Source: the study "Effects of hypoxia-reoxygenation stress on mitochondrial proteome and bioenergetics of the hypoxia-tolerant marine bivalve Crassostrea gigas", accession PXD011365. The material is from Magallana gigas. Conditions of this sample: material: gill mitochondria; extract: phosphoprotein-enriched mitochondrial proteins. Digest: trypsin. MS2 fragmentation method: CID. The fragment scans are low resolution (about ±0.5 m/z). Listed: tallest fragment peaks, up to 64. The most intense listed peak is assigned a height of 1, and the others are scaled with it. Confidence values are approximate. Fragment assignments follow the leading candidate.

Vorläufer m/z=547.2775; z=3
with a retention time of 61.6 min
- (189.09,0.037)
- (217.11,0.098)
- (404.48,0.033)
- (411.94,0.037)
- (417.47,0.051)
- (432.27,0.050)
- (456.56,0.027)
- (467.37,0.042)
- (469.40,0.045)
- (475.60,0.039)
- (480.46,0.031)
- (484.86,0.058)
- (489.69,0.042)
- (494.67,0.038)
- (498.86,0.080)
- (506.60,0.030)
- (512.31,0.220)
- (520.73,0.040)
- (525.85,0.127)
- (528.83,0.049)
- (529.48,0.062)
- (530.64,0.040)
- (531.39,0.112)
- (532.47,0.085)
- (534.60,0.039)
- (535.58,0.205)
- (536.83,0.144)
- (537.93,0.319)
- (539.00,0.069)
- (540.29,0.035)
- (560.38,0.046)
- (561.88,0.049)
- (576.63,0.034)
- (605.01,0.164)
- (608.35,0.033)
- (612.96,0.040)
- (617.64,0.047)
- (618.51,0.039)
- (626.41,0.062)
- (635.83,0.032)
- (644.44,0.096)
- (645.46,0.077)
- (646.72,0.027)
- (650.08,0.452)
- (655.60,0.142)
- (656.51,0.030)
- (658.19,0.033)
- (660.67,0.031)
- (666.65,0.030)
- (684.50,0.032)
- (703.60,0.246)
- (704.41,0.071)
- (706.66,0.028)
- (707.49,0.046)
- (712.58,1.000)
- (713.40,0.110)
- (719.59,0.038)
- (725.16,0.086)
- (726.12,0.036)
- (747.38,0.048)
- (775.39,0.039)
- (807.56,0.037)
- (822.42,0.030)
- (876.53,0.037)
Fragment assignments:
b2	217.11
b4	432.27
b9²⁺	498.86
y5	531.39
y11²⁺	605.01
b11²⁺	612.96
y6-H2O	626.41
y6	644.44
y12²⁺	655.60
y13-H2O²⁺	703.60
y13²⁺	712.58
b14²⁺	747.38
y7	807.56
Suggested sequence: SENTGSKEYIDGLVK [firm]
Molecular formula: C70H114N18O27; Calculated monoisotopic mass: 1638.8101 Da; Mass error: +0.4 ppm; Bonds covered: 8 of 14; Observed mass: 1638.811 Da; Peptide ends: one end was not made by the enzyme; Stretches of unproven order: S1-E2, G5-E8, G12-V14